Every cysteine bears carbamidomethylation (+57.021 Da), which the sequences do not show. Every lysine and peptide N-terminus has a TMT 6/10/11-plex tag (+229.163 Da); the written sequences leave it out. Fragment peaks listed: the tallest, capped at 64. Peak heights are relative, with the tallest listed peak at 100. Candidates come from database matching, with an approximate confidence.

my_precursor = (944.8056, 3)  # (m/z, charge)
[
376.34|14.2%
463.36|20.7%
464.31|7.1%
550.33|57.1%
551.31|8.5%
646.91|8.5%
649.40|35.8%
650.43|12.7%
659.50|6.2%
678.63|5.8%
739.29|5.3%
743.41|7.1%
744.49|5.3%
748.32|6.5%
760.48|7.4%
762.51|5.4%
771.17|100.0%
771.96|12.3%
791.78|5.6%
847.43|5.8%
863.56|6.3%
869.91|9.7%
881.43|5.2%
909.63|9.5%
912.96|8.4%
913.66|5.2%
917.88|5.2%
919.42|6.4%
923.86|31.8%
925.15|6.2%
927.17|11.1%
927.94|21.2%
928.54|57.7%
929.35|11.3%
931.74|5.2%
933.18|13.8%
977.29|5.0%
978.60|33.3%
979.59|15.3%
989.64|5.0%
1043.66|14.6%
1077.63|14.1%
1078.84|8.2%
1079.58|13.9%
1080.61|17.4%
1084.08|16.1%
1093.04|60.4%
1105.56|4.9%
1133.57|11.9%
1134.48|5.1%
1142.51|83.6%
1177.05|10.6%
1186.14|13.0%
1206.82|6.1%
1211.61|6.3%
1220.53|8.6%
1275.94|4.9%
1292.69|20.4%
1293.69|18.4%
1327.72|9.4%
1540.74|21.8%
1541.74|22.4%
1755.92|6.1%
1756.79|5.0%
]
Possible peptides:
1. TAQETSTMTM(+15.99)NVSQVDDVVSSK: medium, 70%
2. TAQETSTM(+15.99)TMNVSQVDDVVSSK: very low, 30%
The site of the modification is ambiguous.
Source protein: Protein ELYS (AHCTF1, Q8WYP5) | Position in protein: 1717-1738 | Precursor neutral mass: 2831.395 Da
Annotated peaks (first sequence): y1 at 376.34; y2 at 463.36; y3 at 550.33; y4 at 649.40; y6 at 863.56; y7 at 978.60; y8 at 1077.63; y10 at 1292.69; y10^2 at 646.91; b4 at 659.50; b5 at 760.48; b6 at 847.43; b8 at 1079.58; b10 at 1327.72; b12 at 1540.74; b12^2 at 771.17; b14 at 1755.92; b15^2 at 927.94; b19^2 at 1142.51; b5-NH3 at 743.41; y2 iso1 at 464.31; y3 iso1 at 551.31; y4 iso1 at 650.43; y7 iso1 at 979.59; y10 iso1 at 1293.69; b12 iso1 at 1541.74; b14 iso1 at 1756.79

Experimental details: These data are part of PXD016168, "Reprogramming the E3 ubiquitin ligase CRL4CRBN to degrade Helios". Organism of origin: Homo sapiens. The sample: run type: fraction series; strain: Jurkat; material: cells; health: T-cell acute lymphoblastic leukemia cell line; time: 4 hours; tmt channels: vehicle (DMSO) x3, ALV1 1 µM, ALV2 1 µM; fraction: 9. Digestion: trypsin. Instrument: Orbitrap Fusion Lumos, CID. Low-resolution MS/MS; allow 0.5 m/z on fragment masses.